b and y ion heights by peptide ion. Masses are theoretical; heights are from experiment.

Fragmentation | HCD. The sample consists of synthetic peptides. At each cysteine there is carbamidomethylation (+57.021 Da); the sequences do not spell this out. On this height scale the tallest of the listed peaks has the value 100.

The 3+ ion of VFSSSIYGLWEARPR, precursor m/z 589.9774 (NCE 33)
[175.119 2] [y1]  [247.144 10] [b2]
[250.159 1] [y4²⁺]  [272.172 5] [y2]
[334.176 2] [b3]  [407.720 1] [y6²⁺]
[464.262 1] [y7²⁺]  [492.772 5] [y8²⁺]
[499.310 5] [y4]  [574.304 15] [y9²⁺]
[628.353 2] [y5]  [630.846 8] [y10²⁺]
[674.362 12] [y11²⁺]  [717.878 19] [y12²⁺]
[761.394 100] [y13²⁺]  [797.407 4] [b14²⁺]
[814.432 3] [y6]  [834.928 27] [y14²⁺]
[984.537 3] [y8]  [1147.601 2] [y9]

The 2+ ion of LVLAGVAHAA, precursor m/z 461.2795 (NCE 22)
[161.092 1] [y2]  [213.160 77] [b2]
[298.151 6] [y3]  [326.244 19] [b3]
[355.203 25] [y8²⁺]  [369.188 7] [y4]
[397.281 9] [b4]  [404.737 3] [y9²⁺]
[454.302 1] [b5]  [468.257 4] [y5]
[525.278 41] [y6]  [553.371 1] [b6]
[596.315 39] [y7]  [709.399 100] [y8]
[808.468 4] [y9]

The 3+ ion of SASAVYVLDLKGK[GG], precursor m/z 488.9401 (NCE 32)
[131.081 64] [y1²⁺]  [159.076 42] [b2]
[246.108 5] [b3]  [280.182 2] [y4²⁺]
[317.146 16] [b4]  [394.237 4] [y6²⁺]
[416.214 25] [b5]  [446.272 51] [y3]
[559.356 45] [y4]  [579.277 18] [b6]
[674.383 100] [y5]  [678.346 5] [b7]
[787.467 87] [y6]  [886.536 32] [y7]
[1049.599 27] [y8]  [1148.667 3] [y9]